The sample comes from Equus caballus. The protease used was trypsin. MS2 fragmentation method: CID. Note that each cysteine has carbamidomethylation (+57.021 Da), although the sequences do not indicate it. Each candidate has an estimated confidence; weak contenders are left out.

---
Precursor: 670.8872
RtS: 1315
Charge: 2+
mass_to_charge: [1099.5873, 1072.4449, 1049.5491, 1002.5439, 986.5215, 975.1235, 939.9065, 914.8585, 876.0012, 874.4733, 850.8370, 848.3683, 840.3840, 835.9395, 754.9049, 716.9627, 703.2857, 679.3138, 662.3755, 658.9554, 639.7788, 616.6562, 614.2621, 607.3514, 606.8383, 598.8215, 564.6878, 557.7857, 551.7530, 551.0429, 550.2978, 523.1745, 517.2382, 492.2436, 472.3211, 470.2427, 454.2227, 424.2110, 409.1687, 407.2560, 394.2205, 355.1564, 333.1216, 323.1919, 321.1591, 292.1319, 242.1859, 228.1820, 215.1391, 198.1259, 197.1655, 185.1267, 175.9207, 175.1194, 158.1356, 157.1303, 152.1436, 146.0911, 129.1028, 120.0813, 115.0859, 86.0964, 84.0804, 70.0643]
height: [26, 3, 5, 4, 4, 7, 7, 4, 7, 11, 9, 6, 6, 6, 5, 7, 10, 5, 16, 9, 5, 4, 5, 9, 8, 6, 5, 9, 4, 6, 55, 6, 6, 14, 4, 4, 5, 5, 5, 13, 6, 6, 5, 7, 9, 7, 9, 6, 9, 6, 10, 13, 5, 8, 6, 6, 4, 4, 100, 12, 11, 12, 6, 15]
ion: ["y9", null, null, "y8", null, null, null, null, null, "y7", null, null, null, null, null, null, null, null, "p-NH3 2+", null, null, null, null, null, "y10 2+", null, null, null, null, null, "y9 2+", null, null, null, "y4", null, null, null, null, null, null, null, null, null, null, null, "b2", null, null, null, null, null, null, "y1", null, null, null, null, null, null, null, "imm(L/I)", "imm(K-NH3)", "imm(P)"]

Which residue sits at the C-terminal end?
Residue: arginine (R).

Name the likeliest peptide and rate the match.
KLPQELCALIR (confident, 98%)

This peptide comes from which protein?
Mitochondrial-processing peptidase subunit alpha (PMPCA, A0A9L0SL90), residues 491 to 501.